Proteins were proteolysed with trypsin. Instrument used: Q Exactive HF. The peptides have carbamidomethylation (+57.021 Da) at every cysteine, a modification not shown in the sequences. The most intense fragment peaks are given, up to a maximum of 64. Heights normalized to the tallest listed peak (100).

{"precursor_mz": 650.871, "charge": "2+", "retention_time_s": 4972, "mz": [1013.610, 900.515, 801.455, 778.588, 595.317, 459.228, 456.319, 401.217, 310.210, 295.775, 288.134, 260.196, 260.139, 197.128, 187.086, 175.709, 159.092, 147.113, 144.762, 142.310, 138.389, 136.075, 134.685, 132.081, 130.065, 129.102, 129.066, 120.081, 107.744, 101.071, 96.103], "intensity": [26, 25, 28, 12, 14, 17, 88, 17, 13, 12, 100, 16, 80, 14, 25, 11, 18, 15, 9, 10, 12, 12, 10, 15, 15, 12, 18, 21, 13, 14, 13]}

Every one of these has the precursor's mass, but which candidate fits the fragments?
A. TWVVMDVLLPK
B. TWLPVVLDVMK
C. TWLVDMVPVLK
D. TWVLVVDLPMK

TWLVDMVPVLK, labeled C.

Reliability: confident, 99%
Assigned peaks: 129.102 = y1-H2O, 147.113 = y1, 159.092 = imm. W, 197.128 = int. VP, 260.139 = a2, 260.196 = y2, 288.134 = b2, 310.210 = int. PVL, 401.217 = b3, 456.319 = y4, 459.228 = int. LVDM, 801.455 = y7, 900.515 = y8, 1013.610 = y9